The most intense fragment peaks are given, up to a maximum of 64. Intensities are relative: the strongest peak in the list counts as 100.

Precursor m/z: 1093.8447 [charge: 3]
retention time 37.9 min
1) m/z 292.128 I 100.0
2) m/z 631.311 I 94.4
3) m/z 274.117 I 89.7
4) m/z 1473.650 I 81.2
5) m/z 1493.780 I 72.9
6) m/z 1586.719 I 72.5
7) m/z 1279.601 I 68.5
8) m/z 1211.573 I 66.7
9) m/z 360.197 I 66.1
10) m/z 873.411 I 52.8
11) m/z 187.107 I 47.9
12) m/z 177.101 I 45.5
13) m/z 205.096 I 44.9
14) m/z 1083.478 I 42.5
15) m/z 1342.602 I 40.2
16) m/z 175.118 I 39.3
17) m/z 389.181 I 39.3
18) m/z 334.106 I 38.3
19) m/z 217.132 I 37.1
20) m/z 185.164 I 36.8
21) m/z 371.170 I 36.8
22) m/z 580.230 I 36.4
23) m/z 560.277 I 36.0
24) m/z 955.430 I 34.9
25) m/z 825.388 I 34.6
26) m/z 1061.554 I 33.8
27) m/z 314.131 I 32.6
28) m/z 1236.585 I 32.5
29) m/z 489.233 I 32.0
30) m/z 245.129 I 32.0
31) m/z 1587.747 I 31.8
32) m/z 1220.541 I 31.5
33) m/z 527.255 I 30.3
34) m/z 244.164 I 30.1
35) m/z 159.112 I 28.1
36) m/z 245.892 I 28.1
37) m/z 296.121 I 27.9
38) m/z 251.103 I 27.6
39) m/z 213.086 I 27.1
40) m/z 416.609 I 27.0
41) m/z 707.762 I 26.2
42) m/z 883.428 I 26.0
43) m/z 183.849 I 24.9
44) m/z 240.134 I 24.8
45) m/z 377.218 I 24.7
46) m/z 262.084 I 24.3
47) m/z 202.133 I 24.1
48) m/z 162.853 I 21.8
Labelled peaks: 175.118 y1; 360.197 y3; 489.233 y4; 560.277 y5; 631.311 y6; 825.388 y7; 1083.478 y9; 1211.573 y10; 1342.602 y11; 1473.650 y12; 1586.719 y13; 1279.601 y22²⁺; 205.096 b2; 292.128 b3; 274.117 b3-H2O; 177.101 a2; 159.112 SV-CO internal; 187.107 SV internal; 217.132 PF-CO internal; 245.129 PF internal; 371.170 MKE-H2O internal; 389.181 MKE internal
Match: GFSVETTPFGSIENQVIMMKEEH(+57.02)AAEGQR
Confidence in the match: 0.90
Monoisotopic mass: 3278.5336 Da
Precursor mass error: -6.5 ppm
Share of listed intensity explained: 59%
Backbone bonds with an ion: 14 of 28
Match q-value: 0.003
Protein's organism: Flavobacterium johnsoniae
Observed mass: 3278.512 Da

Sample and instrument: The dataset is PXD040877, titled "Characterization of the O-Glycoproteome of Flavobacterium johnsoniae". The sample under study is from Flavobacterium johnsoniae UW101. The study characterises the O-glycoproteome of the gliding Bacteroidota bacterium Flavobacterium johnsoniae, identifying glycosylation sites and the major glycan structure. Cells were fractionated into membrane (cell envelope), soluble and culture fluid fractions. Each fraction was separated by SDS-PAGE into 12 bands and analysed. Conditions of this sample: strain: UW101; material: soluble fraction; extract: SDS-PAGE gel bands, trypsin digest. Digestion of the proteins employed trypsin. Which instrument? Orbitrap Fusion Lumos.